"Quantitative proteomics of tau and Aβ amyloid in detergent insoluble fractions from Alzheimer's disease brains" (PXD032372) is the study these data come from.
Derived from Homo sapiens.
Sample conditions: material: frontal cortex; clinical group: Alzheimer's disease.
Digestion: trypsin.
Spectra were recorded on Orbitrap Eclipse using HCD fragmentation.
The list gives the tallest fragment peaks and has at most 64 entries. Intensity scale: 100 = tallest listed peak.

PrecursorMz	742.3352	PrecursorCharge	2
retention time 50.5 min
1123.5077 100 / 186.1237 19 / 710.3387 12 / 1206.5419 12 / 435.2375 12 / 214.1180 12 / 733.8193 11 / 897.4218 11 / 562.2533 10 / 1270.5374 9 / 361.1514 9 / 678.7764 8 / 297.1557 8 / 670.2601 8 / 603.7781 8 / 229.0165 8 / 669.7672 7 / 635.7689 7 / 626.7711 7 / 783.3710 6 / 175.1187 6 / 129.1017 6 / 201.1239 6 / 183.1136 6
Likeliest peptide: NVM[+15.9949]PENSNFPYR (confidence 0.99)
Intensity explained: 80%; Bond coverage: 6 of 11; Protein match: Adenylate kinase isoenzyme 5 (AK5, Q9Y6K8); Organism: Homo sapiens; Order not fixed by the main ion series: N1-V2, P4-E5, S7-F9, P10-Y11
Marked peaks:
175.12 y1
186.12 a2
214.12 b2
297.16 b3-64
361.15 b3
435.24 y3
562.25 y9^2+
603.78 y10-64^2+
626.77 y10-18^2+
635.77 y10^2+
733.82 precursor-17^2+
783.37 y6
897.42 y7
1123.51 y9
1206.54 y10-64
1270.54 y10